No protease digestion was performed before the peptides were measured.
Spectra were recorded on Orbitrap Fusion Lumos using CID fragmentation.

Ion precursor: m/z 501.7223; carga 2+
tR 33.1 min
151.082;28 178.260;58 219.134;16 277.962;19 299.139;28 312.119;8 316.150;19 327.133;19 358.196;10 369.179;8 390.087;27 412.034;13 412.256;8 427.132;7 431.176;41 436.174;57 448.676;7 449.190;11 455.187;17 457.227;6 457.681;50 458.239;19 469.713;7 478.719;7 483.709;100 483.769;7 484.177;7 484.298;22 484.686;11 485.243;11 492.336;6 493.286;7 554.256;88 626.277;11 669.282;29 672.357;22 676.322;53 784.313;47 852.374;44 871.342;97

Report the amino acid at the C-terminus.
It is leucine or isoleucine (L/I).

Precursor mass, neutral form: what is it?
1001.430 Da; that is (m/z − 1.00728) times 2.

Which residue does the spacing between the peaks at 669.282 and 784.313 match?
Between the peaks lies a gap of 115.031, matching aspartate (D), for which the residue mass is 115.027.

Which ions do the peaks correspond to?
219.134 y2 +SL; 449.190 y4 +DD; 455.187 b4; 554.256 b5 +V; 669.282 b6 +D; 784.313 b7 +D; 871.342 b8 +S; 436.174 b8^2+; 316.150 y3-H2O; 431.176 y4-H2O

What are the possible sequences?
#1 HSTEVDDSL: 0.98